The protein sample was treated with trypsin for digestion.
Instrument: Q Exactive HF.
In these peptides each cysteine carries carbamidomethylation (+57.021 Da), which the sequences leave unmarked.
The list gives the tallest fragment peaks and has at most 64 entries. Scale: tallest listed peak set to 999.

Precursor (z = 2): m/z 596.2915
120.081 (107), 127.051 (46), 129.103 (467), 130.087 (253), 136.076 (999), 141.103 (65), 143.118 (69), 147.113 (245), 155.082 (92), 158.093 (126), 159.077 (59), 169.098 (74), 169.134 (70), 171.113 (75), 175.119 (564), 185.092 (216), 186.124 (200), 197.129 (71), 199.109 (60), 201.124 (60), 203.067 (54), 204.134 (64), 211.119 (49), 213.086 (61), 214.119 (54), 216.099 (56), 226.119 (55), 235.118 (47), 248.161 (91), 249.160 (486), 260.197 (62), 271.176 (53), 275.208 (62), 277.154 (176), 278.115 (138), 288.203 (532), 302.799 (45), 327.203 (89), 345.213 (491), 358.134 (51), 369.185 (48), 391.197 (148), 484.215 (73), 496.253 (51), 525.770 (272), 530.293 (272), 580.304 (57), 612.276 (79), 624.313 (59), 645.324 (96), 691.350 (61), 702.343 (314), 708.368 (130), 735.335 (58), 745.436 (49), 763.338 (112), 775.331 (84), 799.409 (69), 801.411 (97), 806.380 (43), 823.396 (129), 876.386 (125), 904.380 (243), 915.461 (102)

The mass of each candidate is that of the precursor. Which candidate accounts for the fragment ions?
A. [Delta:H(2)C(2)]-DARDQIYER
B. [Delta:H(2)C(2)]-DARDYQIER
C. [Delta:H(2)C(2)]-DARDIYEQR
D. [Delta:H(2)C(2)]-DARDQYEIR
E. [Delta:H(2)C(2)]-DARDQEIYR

Answer: D

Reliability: probable
Peak labels: 136.076 [Imm-Y], 158.093 [y1-NH3], 175.119 [y1], 185.092 [a2], 213.086 [b2], 271.176 [y2-NH3], 288.203 [y2], 369.185 [b3], 484.215 [b4], 525.770 [y8^2], 580.304 [y4], 612.276 [b5], 708.368 [y5], 775.331 [b6], 823.396 [y6], 876.386 [a7], 904.380 [b7]